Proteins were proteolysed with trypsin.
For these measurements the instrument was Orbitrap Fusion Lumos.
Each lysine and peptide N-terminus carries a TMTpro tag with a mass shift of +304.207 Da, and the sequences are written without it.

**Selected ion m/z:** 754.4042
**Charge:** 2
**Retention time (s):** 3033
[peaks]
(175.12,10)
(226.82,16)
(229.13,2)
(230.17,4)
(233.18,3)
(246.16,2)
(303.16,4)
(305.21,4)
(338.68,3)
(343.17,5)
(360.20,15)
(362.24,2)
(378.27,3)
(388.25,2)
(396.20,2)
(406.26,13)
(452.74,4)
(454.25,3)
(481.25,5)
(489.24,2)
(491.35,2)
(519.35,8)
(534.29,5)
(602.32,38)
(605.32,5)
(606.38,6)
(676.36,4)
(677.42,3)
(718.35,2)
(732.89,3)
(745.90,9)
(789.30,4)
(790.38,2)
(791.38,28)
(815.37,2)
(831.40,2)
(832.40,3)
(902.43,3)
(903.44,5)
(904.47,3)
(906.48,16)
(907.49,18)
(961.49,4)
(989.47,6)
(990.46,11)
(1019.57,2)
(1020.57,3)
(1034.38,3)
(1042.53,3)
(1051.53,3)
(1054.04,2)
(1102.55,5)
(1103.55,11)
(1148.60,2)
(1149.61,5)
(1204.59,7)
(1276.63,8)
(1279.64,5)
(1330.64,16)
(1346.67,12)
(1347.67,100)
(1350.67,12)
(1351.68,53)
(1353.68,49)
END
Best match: TISANDLENAR
Chance of being right: 99%
Calculated mass: 1506.7963 Da | Bonds covered: 9 of 10 | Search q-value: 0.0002 | Order not fixed by the main ion series: N5-D6
Peak identities: y1 at 175.12, y2-NH3 at 229.13, y2 at 246.16, intact tag at 305.21, y3-NH3 at 343.17, y3 at 360.20, a1 at 378.27, b1 at 406.26, y4 at 489.24, a2 at 491.35, b2 at 519.35, y5 at 602.32, b3 at 606.38, b4 at 677.42, y7 at 831.40, y8 at 902.43, b6 at 906.48, y9 at 989.47, b7 at 1019.57, y10 at 1102.55, b8 at 1148.60